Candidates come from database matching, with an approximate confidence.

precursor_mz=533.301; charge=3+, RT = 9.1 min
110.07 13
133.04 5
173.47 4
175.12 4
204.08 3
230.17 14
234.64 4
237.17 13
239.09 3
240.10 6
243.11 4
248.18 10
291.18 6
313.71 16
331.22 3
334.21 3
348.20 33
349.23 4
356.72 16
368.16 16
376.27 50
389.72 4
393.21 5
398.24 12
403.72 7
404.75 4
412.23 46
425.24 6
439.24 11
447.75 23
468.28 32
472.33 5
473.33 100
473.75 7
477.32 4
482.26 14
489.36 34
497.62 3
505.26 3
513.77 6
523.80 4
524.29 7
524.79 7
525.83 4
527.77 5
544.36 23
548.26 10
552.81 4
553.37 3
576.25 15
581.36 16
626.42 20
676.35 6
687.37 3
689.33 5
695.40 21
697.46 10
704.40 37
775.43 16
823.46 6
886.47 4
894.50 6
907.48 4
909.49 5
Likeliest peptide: (+229.16)-THLNQAC(+57.02)APK(+229.16)
Confidence: very strong
PTMs: a TMT 6/10/11-plex tag on the N-terminus, carbamidomethylation on C7 and a TMT 6/10/11-plex tag on K10; Calculated monoisotopic mass: 1596.8812 Da; Cleavages seen: 9 of 9; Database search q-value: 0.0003; Protein: BTB/POZ domain-containing protein (CTHT_0014260, G0S1N7); Residues: 462-471; Residues whose order the peaks leave open: none
Interpreted peaks:
473.33  y2
376.27  y1
412.23  b5²⁺
704.40  y4
348.20  b4²⁺
468.28  b2
447.75  b6²⁺
544.36  y3
695.40  b4
581.36  b3
775.43  y5
230.17  whole tag
110.07  immonium H
237.17  y2²⁺
439.24  b6-NH3²⁺
403.72  b5-NH3²⁺
823.46  b5
894.50  b6
291.18  b3²⁺
527.77  b7²⁺
133.04  immonium C(cam)
886.47  y6-NH3
234.64  b2²⁺
243.11  internal NQ
331.22  b1
553.37  a3
687.37  y4-NH3

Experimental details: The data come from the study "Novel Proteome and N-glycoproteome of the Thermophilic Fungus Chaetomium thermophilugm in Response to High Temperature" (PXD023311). The specimen is from Thermochaetoides thermophila. The sample: strain: CGMCC 3.17990; material: mycelium; medium: CCM medium; time: 3 days growth; temperature: 30, 50 and 55 °C mixed in one TMT set; fraction: 13. Protease for the digest: trypsin. The measurements used Q Exactive Plus as the mass spectrometer and HCD for fragmentation.